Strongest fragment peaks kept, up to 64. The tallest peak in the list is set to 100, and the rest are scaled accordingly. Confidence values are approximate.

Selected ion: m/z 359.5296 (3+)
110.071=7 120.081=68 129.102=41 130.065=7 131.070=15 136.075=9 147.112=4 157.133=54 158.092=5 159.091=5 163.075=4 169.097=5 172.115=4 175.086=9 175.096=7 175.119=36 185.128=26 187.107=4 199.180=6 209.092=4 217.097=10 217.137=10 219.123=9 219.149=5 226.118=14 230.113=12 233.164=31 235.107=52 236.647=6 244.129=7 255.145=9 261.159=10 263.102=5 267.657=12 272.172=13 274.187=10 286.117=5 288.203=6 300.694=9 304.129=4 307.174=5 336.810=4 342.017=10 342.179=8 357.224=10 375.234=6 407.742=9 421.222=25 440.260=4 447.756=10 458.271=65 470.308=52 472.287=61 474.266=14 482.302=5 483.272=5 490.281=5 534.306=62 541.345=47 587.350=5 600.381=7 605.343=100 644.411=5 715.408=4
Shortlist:
1) DFVDKPSLR 99%
Modifications: none
Calculated monoisotopic mass: 1075.5662 Da
Explained intensity: 26%
Bonds covered: 7 of 8
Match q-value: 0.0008
From protein: Large ribosomal subunit protein bL19 (rplS, P9WHC9)
Residues: 5-13
Organism: Mycobacterium tuberculosis
Precursor neutral mass: 1075.567 Da
Termini: one end was not made by the enzyme
Fragment annotation: 120.08: Imm-F; 158.09: y1-NH3; 175.12: y1; 235.11: a2; 236.65: y4++; 263.10: b2; 288.20: y2; 300.69: y5++; 357.22: y3-H2O; 375.23: y3; 407.74: y7++; 472.29: y4; 600.38: y5; 715.41: y6

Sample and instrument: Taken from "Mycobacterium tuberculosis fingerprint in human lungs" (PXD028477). Organisms in this study: Homo sapiens and Mycobacterium tuberculosis H37Rv. Conditions of this sample: material: exhaled breath condensate; extract: total protein, trypsin digest. The digesting enzyme was trypsin. Note that the instrument was Q Exactive HF-X.